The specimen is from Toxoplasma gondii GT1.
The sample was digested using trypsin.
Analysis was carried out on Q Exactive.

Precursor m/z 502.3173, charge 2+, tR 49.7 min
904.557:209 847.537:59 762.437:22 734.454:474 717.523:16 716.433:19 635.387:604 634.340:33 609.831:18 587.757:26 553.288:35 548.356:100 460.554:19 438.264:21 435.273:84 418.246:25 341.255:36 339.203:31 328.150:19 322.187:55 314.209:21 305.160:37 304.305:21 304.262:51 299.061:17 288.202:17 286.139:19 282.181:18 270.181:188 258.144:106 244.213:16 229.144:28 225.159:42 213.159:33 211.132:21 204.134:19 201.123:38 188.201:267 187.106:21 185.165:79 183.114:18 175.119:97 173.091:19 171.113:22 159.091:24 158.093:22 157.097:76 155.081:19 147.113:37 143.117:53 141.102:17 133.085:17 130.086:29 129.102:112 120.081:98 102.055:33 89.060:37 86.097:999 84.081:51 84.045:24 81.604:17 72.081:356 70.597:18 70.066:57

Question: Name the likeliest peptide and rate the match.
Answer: VGIVSLLFR (secure, 99%)

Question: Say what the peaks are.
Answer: 86.097 [imm(L/I)] | 635.387 [y5] | 734.454 [y6] | 72.081 [imm(V)] | 904.557 [y8] | 270.181 [b3] | 129.102 [a2] | 548.356 [y4] | 120.081 [imm(F)] | 175.119 [y1] | 435.273 [y3] | 185.165 [internal-IV-CO] | 157.097 [b2] | 847.537 [y7] | 322.187 [y2] | 143.117 [internal-GI-CO] | 201.123 [internal-SL] | 305.160 [y2-NH3] | 213.159 [internal-IV] | 418.246 [y3-NH3] | 171.113 [internal-GI] | 158.093 [y1-NH3] | 187.106 [internal-VS] | 314.209 [internal-SLL] | 183.114 [internal-SL-H2O]

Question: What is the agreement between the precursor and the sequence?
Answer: The theoretical m/z is 502.3186, which gives an error of -2.5 ppm.

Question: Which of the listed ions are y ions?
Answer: y1, y2, y3, y4, y5, y6, y7 and y8.